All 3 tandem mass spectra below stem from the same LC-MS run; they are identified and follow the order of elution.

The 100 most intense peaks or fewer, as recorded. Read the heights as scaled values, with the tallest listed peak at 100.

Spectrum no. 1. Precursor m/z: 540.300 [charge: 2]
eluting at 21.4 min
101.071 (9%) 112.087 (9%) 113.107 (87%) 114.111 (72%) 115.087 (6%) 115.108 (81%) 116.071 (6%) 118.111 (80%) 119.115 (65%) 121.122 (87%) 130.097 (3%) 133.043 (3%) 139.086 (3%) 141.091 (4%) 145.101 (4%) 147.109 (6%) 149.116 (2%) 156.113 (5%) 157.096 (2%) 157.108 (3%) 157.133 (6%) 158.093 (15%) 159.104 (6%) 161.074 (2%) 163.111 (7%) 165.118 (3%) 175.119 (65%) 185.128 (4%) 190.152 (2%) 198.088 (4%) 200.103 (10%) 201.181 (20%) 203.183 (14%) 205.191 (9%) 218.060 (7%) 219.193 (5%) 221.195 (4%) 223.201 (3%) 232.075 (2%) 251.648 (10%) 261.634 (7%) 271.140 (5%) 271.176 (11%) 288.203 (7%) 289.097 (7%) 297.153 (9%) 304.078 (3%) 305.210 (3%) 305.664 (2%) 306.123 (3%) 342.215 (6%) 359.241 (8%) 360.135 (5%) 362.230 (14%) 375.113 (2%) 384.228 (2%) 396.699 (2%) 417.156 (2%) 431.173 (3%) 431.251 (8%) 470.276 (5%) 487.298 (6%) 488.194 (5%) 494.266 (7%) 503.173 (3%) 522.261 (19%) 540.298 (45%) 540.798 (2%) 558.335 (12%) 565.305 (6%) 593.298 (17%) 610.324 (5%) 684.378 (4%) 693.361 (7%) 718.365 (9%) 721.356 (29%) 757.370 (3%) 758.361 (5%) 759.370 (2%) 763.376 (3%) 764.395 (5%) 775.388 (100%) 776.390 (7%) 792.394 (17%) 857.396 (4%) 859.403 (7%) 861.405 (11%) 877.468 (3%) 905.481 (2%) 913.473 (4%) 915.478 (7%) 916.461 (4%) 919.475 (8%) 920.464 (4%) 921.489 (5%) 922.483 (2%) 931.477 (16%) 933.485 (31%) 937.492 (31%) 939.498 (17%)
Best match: (+304.21)-GC(+57.02)AQALR
Reliability: 99%
What each peak is: 113.107 reporter ion, 121.122 reporter ion, 115.108 reporter ion, 118.111 reporter ion, 114.111 reporter ion, 175.119 y1, 119.115 reporter ion, 540.298 precursor++, 721.356 b4, 522.261 b2, 792.394 b5, 593.298 b3, 158.093 y1-NH3, 362.230 b1, 558.335 y5, 271.176 y2-NH3, 101.071 imm. Q, 718.365 y6, 112.087 imm. R-NH3, 359.241 y3, 693.361 a4, 494.266 a2, 288.203 y2, 565.305 a3, 487.298 y4, 342.215 y3-NH3, 360.135 int. C(+57.02)AQ, 271.140 int. AQA, 470.276 y4-NH3, 157.108 y1-H2O, 431.173 int. C(+57.02)AQA, 305.210 cleaved tag, 133.043 imm. C(cam), 540.798 precursor++ isotope, 905.481 b6

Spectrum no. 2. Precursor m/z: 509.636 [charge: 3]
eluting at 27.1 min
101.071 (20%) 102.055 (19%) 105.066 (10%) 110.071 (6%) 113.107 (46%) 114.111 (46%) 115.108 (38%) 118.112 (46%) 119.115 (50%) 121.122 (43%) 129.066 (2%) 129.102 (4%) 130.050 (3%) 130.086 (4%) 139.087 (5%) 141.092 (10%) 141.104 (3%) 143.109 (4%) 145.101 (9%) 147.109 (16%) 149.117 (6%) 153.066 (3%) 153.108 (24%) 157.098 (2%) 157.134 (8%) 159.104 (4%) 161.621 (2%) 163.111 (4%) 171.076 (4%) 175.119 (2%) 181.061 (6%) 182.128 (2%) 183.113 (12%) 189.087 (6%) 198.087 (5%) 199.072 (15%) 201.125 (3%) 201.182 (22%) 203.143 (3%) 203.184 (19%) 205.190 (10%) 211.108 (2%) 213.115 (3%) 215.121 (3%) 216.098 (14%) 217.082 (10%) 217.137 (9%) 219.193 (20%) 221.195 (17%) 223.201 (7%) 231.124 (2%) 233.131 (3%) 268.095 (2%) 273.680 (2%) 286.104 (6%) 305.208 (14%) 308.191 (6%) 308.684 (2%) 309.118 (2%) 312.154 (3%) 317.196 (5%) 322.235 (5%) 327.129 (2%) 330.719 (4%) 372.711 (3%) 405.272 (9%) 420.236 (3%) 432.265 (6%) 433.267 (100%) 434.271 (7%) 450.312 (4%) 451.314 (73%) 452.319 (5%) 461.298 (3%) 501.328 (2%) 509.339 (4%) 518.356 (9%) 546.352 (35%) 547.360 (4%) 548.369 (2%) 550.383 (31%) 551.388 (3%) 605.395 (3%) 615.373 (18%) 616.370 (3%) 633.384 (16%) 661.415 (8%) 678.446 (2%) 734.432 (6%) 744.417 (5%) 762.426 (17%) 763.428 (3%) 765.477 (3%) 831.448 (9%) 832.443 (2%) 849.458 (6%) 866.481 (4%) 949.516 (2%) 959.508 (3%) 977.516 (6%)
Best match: (+304.21)-QLSESQVK(+304.21)
Reliability: 99%
What each peak is: 433.267 b1, 451.314 y1, 119.115 reporter ion, 114.111 reporter ion, 113.107 reporter ion, 118.112 reporter ion, 121.122 reporter ion, 115.108 reporter ion, 546.352 b2, 550.383 y2, 101.071 imm. Q, 102.055 imm. E, 615.373 b3-H2O, 762.426 b4, 633.384 b3, 199.072 int. SE-H2O, 216.098 int. SQ, 305.208 cleaved tag, 217.082 int. SE, 831.448 b5-H2O, 518.356 a2, 405.272 a1, 661.415 y3-NH3, 434.271 b1 isotope, 189.087 int. SE-CO, 734.432 a4, 977.516 b6, 849.458 b5, 452.319 y1 isotope, 744.417 b4-H2O, 198.087 int. SQ-H2O, 547.360 b2 isotope, 765.477 y4, 551.388 y2 isotope, 959.508 b6-H2O, 763.428 b4 isotope, 605.395 a3, 678.446 y3, 949.516 a6

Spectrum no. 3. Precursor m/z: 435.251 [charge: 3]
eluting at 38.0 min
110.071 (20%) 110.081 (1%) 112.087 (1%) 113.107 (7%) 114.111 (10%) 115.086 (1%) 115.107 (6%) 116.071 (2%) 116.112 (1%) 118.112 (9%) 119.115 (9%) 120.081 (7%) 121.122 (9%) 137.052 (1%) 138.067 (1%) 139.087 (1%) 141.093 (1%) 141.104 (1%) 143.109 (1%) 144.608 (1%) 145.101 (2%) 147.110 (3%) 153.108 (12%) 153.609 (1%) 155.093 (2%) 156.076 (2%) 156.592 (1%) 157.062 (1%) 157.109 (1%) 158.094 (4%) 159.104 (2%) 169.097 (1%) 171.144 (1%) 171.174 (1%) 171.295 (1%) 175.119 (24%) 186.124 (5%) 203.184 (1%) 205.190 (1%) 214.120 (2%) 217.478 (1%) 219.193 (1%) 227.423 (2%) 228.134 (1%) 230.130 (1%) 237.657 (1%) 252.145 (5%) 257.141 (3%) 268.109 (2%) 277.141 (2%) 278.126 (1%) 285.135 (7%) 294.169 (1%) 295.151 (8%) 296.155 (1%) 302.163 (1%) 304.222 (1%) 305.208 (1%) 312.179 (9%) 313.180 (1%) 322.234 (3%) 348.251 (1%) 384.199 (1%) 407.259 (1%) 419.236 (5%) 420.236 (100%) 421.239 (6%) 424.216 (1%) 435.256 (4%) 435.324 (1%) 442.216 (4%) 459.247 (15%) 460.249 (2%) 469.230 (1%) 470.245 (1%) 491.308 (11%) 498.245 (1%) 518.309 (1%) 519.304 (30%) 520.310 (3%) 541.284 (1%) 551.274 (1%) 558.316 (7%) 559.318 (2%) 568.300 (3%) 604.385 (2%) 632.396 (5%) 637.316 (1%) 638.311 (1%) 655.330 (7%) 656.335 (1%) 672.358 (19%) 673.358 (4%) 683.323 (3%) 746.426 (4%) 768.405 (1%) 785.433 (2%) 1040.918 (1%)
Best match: (+304.21)-DVINVFHR
Reliability: 99%
What each peak is: 420.236 b1, 519.304 b2, 175.119 y1, 110.071 imm. H, 672.358 y5, 459.247 y3, 491.308 a2, 114.111 reporter ion, 121.122 reporter ion, 119.115 reporter ion, 118.112 reporter ion, 312.179 y2, 295.151 y2-NH3, 558.316 y4, 113.107 reporter ion, 285.135 int. FH, 655.330 y5-NH3, 421.239 b1 isotope, 115.107 reporter ion, 632.396 b3, 186.124 int. NV-CO, 442.216 y3-NH3, 158.094 y1-NH3, 746.426 b4, 673.358 y5 isotope, 520.310 b2 isotope, 257.141 int. FH-CO, 214.120 int. NV, 604.385 a3, 559.318 y4 isotope, 460.249 y3 isotope, 785.433 y6, 156.592 y2++, 228.134 int. IN, 112.087 imm. R-NH3, 656.335 y5-NH3 isotope, 768.405 y6-NH3, 116.112 reporter ion, 294.169 y2-H2O, 498.245 int. NVFH, 230.130 y3++, 296.155 y2-NH3 isotope, 313.180 y2 isotope, 157.109 y1-H2O, 541.284 y4-NH3

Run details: The sample was prepared from Capra hircus. Experimental condition: strain: Anhui white goat; material: ovary; itraq mix: prepubertal and pubertal ovaries. Protein digestion was performed with trypsin. Acquisition was done on Q Exactive HF.